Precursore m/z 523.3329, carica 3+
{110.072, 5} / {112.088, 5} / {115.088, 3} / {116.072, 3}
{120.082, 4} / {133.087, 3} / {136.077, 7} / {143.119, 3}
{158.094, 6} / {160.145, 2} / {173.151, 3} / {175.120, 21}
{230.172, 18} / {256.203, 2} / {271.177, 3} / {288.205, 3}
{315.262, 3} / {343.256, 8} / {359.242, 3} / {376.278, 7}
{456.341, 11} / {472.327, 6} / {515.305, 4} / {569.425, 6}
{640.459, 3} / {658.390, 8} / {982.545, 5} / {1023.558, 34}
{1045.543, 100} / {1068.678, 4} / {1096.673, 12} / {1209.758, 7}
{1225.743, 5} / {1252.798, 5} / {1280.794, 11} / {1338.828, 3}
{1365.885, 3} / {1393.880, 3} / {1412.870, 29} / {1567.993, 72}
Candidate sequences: {"[TMT6plex]-ILIANRGEIALR": 0.95}
PTMs: a TMT 6/10/11-plex tag on the N-terminus | Precursor error: -0.2 ppm | Bond coverage: 9 of 11 | Order not fixed by the main ion series: N5-R6, G7-E8
Peak identities:
{110.072, 5} <unknown> / {112.088, 5} <immonium R-NH3> / {115.088, 3} <unknown> / {116.072, 3} <unknown>
{120.082, 4} <unknown> / {133.087, 3} <unknown> / {136.077, 7} <unknown> / {143.119, 3} <unknown>
{158.094, 6} <y1-NH3> / {160.145, 2} <unknown> / {173.151, 3} <unknown> / {175.120, 21} <y1>
{230.172, 18} <tag ion> / {256.203, 2} <unknown> / {271.177, 3} <y2-NH3> / {288.205, 3} <y2>
{315.262, 3} <a1> / {343.256, 8} <b1> / {359.242, 3} <y3> / {376.278, 7} <unknown>
{456.341, 11} <b2> / {472.327, 6} <y4> / {515.305, 4} <unknown> / {569.425, 6} <b3>
{640.459, 3} <b4> / {658.390, 8} <y6> / {982.545, 5} <y9-NH3> / {1023.558, 34} <unknown>
{1045.543, 100} <unknown> / {1068.678, 4} <a8> / {1096.673, 12} <b8> / {1209.758, 7} <b9>
{1225.743, 5} <y11> / {1252.798, 5} <a10> / {1280.794, 11} <b10> / {1338.828, 3} <unknown>
{1365.885, 3} <a11> / {1393.880, 3} <b11> / {1412.870, 29} <unknown> / {1567.993, 72} <prec>

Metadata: Sample species: Cupriavidus necator H16. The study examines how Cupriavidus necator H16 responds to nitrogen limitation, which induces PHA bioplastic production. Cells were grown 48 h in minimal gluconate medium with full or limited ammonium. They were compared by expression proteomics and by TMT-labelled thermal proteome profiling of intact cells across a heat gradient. Conditions of this sample: strain: H16; material: cells. For digestion, trypsin was used. Mass spectrometer: Q Exactive. Multiply charged fragments may be listed at their singly charged m/z, since the data were charge-deconvoluted.